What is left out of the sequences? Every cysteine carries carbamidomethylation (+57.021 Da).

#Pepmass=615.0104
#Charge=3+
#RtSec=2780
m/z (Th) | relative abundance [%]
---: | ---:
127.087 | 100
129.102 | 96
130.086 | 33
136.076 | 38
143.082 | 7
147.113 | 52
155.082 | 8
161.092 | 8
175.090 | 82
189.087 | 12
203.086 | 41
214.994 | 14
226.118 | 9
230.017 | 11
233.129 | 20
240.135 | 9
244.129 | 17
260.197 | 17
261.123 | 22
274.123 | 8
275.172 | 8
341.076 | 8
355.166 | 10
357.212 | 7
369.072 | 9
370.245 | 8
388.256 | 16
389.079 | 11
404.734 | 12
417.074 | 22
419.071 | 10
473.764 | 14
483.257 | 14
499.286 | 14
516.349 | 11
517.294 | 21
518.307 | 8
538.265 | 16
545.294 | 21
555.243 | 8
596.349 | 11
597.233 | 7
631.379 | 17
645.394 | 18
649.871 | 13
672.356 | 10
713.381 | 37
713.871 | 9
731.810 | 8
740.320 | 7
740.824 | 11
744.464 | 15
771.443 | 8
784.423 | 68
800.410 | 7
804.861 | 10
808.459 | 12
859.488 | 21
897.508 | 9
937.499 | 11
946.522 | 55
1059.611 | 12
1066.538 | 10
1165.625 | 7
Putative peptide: STIKDPAALSDLDKLQK (prob. 0.99)
Modifications: none | Calculated mass: 1842.0098 Da | Intensity explained: 44% | Bonds covered: 12 of 16 | Protein: PLA2c domain-containing protein (LOC127356989, A0A8C4P078) | Taxon: Dicentrarchus labrax | Measured neutral mass: 1842.009 Da | Residues whose order the peaks leave open: S1-T2, I3-D5, P6-A7
Interpreted peaks: 147.11 [y1]; 275.17 [y2]; 388.26 [y3]; 516.35 [y4]; 631.38 [y5]; 744.46 [y6]; 859.49 [y7]; 946.52 [y8]; 473.76 [y8++]; 1059.61 [y9]; 649.87 [y12++]; 189.09 [b2]; 545.29 [b5]; 713.38 [b7]; 784.42 [b8]; 897.51 [b9]; 129.10 [y1-H2O]; 130.09 [y1-NH3]; 370.25 [y3-H2O]; 161.09 [a2]; 240.14 [PAA internal]; 357.21 [IKD internal]

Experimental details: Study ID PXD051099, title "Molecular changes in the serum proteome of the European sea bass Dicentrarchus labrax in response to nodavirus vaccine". The sample is from Dicentrarchus labrax. The sample: material: blood serum. Digestion was done with trypsin. Recorded on Orbitrap Exploris 480.